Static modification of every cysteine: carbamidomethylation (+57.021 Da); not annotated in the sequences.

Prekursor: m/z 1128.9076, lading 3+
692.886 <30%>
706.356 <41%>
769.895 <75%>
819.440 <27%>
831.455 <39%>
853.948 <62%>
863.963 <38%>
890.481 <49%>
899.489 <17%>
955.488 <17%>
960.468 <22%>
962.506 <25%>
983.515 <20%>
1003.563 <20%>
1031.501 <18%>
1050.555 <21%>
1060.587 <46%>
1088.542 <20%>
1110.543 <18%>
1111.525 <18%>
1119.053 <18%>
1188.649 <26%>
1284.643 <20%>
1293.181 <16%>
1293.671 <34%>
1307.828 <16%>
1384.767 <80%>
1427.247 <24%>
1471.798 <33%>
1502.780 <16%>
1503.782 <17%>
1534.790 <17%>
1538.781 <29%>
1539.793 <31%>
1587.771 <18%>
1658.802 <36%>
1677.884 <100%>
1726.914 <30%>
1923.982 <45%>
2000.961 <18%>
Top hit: SAASGSAGGGSVAKPVSN[+0.9840]TAP[+15.9949]AASPVQGIALGMIETR
Posterior probability: 75%
Alternatives: something else - 25%
Precursor neutral mass: 3383.701 Da
Explained peaks:
  692.886 y13++
  706.356 y6
  819.440 y7
  863.963 y17++
  890.481 y8
  899.489 y18++
  1003.563 y9
  1060.587 y10
  1088.542 b14
  1188.649 y11
  1384.767 y13
  1427.247 y30++
  1471.798 y14
  1534.790 y33++
  1587.771 b19
  1658.802 b20
  1726.914 y17
  2000.961 b24

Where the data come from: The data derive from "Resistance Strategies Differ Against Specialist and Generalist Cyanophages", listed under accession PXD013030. Recorded for this sample: organism: Synechococcus; treatment: cyanophage infection. The proteins underwent trypsin digestion. Fragment spectra were generated by HCD and measured on Q Exactive.